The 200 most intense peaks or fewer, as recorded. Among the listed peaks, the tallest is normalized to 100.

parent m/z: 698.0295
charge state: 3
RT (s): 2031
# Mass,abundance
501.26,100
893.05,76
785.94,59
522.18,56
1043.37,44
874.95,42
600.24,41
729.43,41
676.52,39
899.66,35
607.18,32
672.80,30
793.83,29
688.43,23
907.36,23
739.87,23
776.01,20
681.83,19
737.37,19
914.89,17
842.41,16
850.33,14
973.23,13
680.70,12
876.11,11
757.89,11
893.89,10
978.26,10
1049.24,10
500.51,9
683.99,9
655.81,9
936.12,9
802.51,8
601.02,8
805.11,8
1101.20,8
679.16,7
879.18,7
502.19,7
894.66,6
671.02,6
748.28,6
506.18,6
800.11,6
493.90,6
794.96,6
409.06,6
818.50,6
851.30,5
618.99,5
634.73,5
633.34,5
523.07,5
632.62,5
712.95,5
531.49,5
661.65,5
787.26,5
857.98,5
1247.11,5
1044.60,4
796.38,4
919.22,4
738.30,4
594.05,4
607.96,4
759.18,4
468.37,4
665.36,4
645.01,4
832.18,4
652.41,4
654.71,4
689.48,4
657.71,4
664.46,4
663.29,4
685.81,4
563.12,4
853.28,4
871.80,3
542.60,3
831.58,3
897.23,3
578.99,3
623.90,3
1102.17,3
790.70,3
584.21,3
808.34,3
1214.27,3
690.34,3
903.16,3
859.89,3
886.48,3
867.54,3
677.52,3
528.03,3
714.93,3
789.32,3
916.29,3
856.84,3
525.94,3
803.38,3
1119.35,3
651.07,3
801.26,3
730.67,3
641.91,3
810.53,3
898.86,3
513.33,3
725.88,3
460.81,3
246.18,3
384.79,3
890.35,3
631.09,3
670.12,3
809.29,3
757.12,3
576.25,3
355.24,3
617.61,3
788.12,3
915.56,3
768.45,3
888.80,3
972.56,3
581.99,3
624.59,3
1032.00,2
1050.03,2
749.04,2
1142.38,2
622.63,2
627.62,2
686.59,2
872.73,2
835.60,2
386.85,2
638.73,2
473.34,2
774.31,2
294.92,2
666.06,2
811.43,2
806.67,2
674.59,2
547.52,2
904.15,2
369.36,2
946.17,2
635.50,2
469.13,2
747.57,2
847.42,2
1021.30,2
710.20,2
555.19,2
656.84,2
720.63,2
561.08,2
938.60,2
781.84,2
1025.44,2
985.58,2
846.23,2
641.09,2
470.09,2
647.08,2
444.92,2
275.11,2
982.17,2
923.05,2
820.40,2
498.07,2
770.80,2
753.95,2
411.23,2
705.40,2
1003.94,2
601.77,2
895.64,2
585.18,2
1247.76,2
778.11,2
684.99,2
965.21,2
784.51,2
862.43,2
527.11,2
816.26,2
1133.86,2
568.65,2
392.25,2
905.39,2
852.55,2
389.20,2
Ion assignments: 576.25 y(5), 633.34 y(6) +G, 818.50 y(8) +GK, 1043.37 y(11) +PGA, 522.18 y(11)^2+, 607.18 y(13)^2+ +GL, 680.70 y(14)^2+ +M(+15.99), 737.37 y(15)^2+ +I, 793.83 y(16)^2+ +I, 850.33 y(17)^2+ +L, 907.36 y(18)^2+ +N, 506.18 b(4)
Putative peptide: MM(+15.99)NLIIM(+15.99)GLPGAGKGTQAEK [35%]; else M(+15.99)M(+15.99)NLIIMGLPGAGKGTQAEK [30%]; else M(+15.99)MNLIIM(+15.99)GLPGAGKGTQAEK [30%]
Protein match: Adenylate kinase (adk, A0A2T5IP74); Taxon: Trichococcus patagoniensis; Observed mass: 2091.067 Da

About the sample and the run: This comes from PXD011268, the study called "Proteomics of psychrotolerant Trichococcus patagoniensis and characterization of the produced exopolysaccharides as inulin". The biological material was derived from Trichococcus patagoniensis. Recorded for this sample: strain: DSM 18806T; material: cells; treatment: growth at 0 °C; extract: French press lysate, in-gel tryptic digest; fraction: gel slice d. Enzyme used for proteolysis: trypsin. MS/MS on LTQ Orbitrap, fragmentation by CID. Expect fragment mass errors of up to 0.5 m/z.